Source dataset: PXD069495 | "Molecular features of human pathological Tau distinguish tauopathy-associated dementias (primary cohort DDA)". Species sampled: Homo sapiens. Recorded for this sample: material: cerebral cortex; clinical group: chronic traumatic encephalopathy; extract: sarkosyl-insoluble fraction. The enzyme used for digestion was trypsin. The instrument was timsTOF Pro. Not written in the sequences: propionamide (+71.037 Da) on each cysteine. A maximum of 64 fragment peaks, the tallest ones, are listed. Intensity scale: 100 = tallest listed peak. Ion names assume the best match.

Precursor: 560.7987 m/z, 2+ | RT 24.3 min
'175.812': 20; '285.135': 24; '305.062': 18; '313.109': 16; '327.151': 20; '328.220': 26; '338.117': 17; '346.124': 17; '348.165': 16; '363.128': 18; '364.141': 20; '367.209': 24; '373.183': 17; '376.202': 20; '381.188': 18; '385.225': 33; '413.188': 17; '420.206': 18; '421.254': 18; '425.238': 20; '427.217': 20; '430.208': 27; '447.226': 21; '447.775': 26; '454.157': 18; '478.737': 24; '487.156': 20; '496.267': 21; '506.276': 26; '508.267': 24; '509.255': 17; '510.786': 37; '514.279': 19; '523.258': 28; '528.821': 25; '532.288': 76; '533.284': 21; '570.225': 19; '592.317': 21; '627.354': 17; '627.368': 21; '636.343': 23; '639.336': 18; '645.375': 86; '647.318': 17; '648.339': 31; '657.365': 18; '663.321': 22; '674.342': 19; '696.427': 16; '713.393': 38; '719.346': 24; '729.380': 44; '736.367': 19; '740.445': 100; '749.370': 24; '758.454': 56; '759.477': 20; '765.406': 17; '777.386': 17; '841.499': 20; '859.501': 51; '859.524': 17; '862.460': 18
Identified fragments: 385.225 is y(3) +HTK; 532.288 is y(4) +F; 645.375 is y(5) +I; 758.454 is y(6) +I; 859.501 is y(7) +T; 363.128 is b(3) +M(ox)NT; 736.367 is b(6) +IIF; 367.209 is y(3)-H2O; 514.279 is y(4)-H2O; 627.368 is y(5)-H2O; 740.445 is y(6)-H2O; 841.499 is y(7)-H2O; 421.254 is y(7)-H2O^2; 719.346 is b(6)-NH3; 478.737 is b(8)-H2O^2; 328.220 is internal-TII
Proposed sequence: M(ox)NTIIFHTK
Estimated confidence: 0.98
Modifications: oxidation on M1; Theoretical neutral mass: 1119.5747 Da; Intensity explained: 37%; Protein match: Nck-associated protein 1 (NCKAP1, Q9Y2A7); Protein positions: 516-524; Measured neutral mass: 1119.583 Da; Residues the ladder does not order: M1-N2, H7-K9